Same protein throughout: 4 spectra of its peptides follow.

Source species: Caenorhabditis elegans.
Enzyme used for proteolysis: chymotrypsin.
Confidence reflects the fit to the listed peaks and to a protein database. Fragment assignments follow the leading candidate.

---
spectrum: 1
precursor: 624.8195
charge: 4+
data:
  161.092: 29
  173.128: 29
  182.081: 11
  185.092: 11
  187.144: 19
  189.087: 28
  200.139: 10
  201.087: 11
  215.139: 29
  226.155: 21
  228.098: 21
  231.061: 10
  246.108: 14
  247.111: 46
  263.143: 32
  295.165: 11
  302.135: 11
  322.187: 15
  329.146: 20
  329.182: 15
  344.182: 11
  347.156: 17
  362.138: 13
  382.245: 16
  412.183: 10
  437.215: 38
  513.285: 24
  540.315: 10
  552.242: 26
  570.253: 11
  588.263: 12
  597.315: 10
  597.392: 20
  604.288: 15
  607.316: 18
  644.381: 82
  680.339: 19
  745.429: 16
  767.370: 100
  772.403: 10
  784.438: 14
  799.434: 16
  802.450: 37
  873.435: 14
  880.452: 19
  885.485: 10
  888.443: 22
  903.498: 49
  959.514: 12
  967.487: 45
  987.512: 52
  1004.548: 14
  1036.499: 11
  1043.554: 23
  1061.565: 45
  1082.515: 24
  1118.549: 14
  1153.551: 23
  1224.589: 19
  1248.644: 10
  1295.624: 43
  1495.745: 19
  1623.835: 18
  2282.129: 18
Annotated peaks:
y2 +RF 322.187
y3 +D 437.215
y4 +D 552.242
y5 +K 680.339
y6 +S 767.370
y7 +I 880.452
y8 +S 967.487
y9 +D 1082.515
y10 +A 1153.551
y11 +A 1224.589
y12 +A 1295.624
y14 +TV 1495.745
y15 +K 1623.835
b8 873.435
y11-17^2 604.288
int AET 302.135
int AAAD 329.146
int KEA 329.182
Proposed peptide: SKEAETNIKTVAAADSISKDDRF
Match probability: 99%

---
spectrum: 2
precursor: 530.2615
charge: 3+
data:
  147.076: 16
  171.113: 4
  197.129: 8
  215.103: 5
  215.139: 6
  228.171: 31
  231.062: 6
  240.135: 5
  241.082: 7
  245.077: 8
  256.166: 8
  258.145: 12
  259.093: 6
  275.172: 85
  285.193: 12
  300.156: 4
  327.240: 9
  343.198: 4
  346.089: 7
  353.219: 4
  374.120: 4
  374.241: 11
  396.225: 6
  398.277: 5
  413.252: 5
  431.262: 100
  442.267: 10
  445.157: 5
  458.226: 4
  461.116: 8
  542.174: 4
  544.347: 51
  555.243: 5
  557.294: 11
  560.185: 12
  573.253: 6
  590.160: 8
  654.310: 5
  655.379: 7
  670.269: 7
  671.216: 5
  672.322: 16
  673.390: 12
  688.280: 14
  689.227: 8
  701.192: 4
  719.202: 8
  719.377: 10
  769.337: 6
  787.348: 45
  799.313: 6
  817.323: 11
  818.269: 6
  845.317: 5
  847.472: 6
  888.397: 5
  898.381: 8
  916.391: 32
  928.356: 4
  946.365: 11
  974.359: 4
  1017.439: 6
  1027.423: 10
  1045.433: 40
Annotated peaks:
y1 +Q 147.076
y2 +K 275.172
y3 +V 374.241
y4 +G 431.262
y5 +I 544.347
y6 +E 673.390
b2 +VK 228.171
b3 +V 327.240
b4 +D 442.267
b5 +D 557.294
b6 +D 672.322
b7 +D 787.348
b8 +E 916.391
b9 +E 1045.433
y2-17 258.145
y4-18 413.252
y6-18 655.379
b6-18 654.310
b7-18 769.337
b8-18 898.381
b9-18 1027.423
a8 888.397
a9 1017.439
int IG 171.113
int VD 215.103
int DD 231.062
int EE-18 241.082
int DE 245.077
int EE 259.093
int GVK 285.193
int EIG 300.156
int KVD 343.198
int DDD 346.089
int DEE 374.120
int IGVK 398.277
int VDDD 445.157
int KVDD 458.226
int DDDD 461.116
Proposed peptide: VKVDDDDEEIGVKQ
Match probability: 99%

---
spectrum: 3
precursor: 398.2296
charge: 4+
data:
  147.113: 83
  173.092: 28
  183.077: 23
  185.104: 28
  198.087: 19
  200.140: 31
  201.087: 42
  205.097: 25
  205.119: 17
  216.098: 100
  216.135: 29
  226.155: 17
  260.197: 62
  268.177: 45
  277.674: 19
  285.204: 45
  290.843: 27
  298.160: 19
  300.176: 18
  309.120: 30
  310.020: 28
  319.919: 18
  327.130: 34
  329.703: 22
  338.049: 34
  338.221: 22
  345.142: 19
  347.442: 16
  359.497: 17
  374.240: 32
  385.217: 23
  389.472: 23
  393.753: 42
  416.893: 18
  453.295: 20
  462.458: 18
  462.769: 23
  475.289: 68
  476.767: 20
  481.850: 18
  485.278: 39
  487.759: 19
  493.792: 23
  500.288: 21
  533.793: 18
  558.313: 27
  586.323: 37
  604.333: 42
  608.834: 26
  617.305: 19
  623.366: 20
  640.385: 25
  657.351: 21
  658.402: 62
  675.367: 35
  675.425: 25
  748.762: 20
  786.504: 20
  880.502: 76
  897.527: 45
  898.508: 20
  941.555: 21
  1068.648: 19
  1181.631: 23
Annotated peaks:
y1 +K 147.113
y2 +I 260.197
y3 +N 374.240
y4 +T 475.289
y5 +E 604.333
y6 +A 675.367
b2 +KR 285.204
b6 658.402
b6^2 329.703
b7 +K 786.504
b7^2 393.753
b9^2 +EA 493.792
b10^2 +E 558.313
b11^2 +T 608.834
y5-18 586.323
y6-18 657.351
b2-17 268.177
b4-17 453.295
b5-17^2 277.674
b6-18 640.385
b8-18 897.527
b8-17 898.508
b9-17^2 485.278
int EA-28 173.092
int EA-18 183.077
int TN-18 198.087
int EA 201.087
int TN 216.098
int SK 216.135
int ETN-18 327.130
int ETN 345.142
Proposed peptide: KRKGTSKEAETNIK
Match probability: 99%

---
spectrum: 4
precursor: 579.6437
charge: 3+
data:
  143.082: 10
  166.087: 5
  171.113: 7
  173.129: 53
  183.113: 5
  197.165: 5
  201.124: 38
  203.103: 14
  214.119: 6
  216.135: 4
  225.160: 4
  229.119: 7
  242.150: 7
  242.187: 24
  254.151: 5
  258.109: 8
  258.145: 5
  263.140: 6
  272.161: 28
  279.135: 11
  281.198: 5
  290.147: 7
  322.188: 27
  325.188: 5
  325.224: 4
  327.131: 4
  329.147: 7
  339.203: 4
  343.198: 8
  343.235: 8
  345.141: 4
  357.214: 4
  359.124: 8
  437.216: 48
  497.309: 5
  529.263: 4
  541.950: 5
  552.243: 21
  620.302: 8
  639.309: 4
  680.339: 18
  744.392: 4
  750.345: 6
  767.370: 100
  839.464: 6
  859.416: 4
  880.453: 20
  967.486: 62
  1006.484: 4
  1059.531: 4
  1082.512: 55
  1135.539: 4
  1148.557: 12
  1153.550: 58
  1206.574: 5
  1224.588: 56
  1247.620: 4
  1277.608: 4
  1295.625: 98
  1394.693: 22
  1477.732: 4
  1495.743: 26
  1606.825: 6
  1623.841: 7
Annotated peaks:
y1 +F 166.087
y2 +R 322.188
y3 +D 437.216
y4 +D 552.243
y5 +K 680.339
y6 +S 767.370
y7 +I 880.453
y8 +S 967.486
y9 +D 1082.512
y10 +A 1153.550
y11 +A 1224.588
y12 +A 1295.625
y13 +V 1394.693
y14 +T 1495.743
y15 +K 1623.841
y15^3 541.950
b2 +IK 242.187
b3 +T 343.235
y6-17 750.345
y10-18 1135.539
y11-18 1206.574
y12-18 1277.608
y12-18^2 639.309
y14-18 1477.732
b2-17 225.160
b3-18 325.224
b9-18 839.464
int AA 143.082
int VA 171.113
int TV-28 173.129
int TV-18 183.113
int TV 201.124
int AAA 214.119
int SK 216.135
int VAA 242.150
int TVA-18 254.151
int AAD 258.109
int TVA 272.161
int AAAD 329.147
int TVAA 343.198
int AADS 345.141
Proposed peptide: IKTVAAADSISKDDRF
Match probability: 99%

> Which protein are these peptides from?
NUC153 domain-containing protein (CELE_F58B3.4, Q20969).

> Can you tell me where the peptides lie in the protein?
VKVDDDDEEIGVKQ (450-463), KRKGTSKEAETNIK (508-521), SKEAETNIKTVAAADSISKDDRF (513-535), IKTVAAADSISKDDRF (520-535).

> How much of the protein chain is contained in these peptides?
Coverage 7% (42/601 residues).